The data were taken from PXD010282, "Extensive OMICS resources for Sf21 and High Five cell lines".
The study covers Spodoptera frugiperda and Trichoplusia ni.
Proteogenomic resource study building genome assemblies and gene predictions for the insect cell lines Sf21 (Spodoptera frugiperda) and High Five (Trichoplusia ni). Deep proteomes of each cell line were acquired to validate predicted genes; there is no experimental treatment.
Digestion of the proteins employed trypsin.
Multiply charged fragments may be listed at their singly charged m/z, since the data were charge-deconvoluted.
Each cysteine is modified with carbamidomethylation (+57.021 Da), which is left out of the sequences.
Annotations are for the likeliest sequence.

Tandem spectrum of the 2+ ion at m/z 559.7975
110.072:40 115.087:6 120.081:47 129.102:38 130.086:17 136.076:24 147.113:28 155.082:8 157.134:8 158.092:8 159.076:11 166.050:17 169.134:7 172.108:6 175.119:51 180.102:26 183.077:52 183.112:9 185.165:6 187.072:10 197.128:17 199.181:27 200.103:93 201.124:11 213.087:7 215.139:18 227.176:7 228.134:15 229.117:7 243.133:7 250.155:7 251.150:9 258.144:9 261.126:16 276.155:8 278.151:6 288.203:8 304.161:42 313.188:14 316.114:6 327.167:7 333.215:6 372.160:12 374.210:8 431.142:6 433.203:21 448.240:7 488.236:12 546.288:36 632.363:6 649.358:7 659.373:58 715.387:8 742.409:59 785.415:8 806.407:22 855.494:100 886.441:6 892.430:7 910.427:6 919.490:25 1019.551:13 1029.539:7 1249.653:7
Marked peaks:
y(1)-NH3+ 158.092
a(2)+ 172.108
y(1)+ 175.119
b(2)-NH3+ 183.077
b(2)+ 200.103
y(2)+ 304.161
b(3)+ 313.188
internal LM(+15.99)L 374.210
y(3)+ 433.203
y(4)+ 546.288
y(5)+ 659.373
y(6)-CH4SO+ 742.409
y(6)+ 806.407
y(7)-CH4SO+ 855.494
y(7)+ 919.490
y(8)-H2O+ 1029.539
ID: AQLM(+15.99)LLEER (confidence 99%)
Mods: oxidation on M4; Theoretical neutral mass: 1117.5801 Da; Precursor error: +0.3 ppm; Explained intensity: 50%; Bonds covered: 7 of 8; Source protein: SFRICE_000458 (LOC118265269, A0A2H1VM97); Taxon: Spodoptera frugiperda; Precursor neutral mass: 1117.580 Da